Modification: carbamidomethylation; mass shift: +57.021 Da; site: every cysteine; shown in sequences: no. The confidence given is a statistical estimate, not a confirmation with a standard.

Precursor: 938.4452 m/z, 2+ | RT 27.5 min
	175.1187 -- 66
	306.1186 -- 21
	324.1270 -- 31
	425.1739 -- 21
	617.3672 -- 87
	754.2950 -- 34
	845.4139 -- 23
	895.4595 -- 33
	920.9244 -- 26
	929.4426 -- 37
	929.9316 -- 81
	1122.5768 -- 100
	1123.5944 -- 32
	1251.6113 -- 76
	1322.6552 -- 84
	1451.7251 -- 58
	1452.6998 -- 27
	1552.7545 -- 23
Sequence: GEHTEAEGGIYDISNKR [99%]
Formula: C78H122N24O30
Calculated mass: 1874.8759 Da
Mass error: -0.0 ppm
Intensity explained: 90%
Backbone bonds with an ion: 9 of 16
Order not fixed by the main ion series: G1-E2, G8-I10, Y11-D12, I13-K16
Interpreted peaks:
ion	m/z
y1 +R	175.1187
y5	617.3672
y7 +YD	895.4595
y10 +GGI	1122.5768
y11 +E	1251.6113
y12 +A	1322.6552
y13 +E	1451.7251
y14 +T	1552.7545
y15^2 +H	845.4139
b3 +GEH	324.1270
b4 +T	425.1739
b7 +EAE	754.2950
b3-H2O	306.1186
precursor-H2O^2	929.4426
precursor-NH3^2	929.9316

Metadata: Species of origin: Nasonia vitripennis. Digestion protease: trypsin. The peptides were measured on Q Exactive HF.